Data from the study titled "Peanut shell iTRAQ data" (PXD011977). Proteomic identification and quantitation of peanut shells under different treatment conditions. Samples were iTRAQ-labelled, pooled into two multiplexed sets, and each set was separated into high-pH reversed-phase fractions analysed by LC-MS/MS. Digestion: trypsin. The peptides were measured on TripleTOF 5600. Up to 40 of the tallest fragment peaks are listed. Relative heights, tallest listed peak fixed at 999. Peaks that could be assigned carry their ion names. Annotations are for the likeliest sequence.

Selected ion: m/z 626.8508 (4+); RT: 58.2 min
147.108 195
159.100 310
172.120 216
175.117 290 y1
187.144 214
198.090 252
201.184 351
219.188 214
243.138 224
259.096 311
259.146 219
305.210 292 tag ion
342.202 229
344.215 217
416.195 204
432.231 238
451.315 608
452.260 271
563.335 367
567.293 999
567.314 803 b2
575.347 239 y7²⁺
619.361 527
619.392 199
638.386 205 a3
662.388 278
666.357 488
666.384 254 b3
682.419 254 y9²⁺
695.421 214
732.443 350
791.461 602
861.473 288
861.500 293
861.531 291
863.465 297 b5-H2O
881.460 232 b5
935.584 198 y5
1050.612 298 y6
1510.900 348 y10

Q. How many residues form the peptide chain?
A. Number of residues: 16.

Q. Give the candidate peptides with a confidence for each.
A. {"[iTRAQ8plex]-FDVQSLFTLVDNTLK[iTRAQ8plex]R": "high, 99%"}

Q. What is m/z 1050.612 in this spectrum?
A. What appears at m/z 1050.612 is y6, namely the last 6 residues (DNTLKR), charge 1+.

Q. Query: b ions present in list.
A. b2, b3 and b5.